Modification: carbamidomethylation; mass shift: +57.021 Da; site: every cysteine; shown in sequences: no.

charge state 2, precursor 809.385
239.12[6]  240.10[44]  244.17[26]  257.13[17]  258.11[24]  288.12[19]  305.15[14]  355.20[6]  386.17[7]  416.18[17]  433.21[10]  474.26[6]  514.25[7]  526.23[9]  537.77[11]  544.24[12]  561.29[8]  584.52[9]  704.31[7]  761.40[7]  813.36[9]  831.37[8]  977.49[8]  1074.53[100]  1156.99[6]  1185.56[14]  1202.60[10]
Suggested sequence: SAEQQPSEK(+72.02)STEPK
Confidence: 0.75
Other possibilities: -
Measured neutral mass: 1616.755 Da
Fragment matches: 240.10: internal EQ-H2O; 244.17: y2; 257.13: internal QQ; 258.11: internal EQ; 288.12: b3; 355.20: y3-H2O; 386.17: internal EQQ; 416.18: b4; 474.26: y4; 514.25: internal PSEK(+72.02); 526.23: b5-H2O; 537.77: y9 2+; 544.24: b5; 561.29: y5; 761.40: y6; 977.49: y8; 1074.53: y9; 1185.56: y10-NH3; 1202.60: y10

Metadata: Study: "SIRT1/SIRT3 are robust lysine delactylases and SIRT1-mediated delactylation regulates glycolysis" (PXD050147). Sampled organism(s): Homo sapiens. Conditions of this sample: strain: HepG2; material: cells; health: hepatoblastoma; genotype: SIRT1 knockout; extract: lysine lactylation peptide enrichment (pan anti-Kla). Enzyme: trypsin. Fragment spectra were generated by HCD and measured on Q Exactive HF.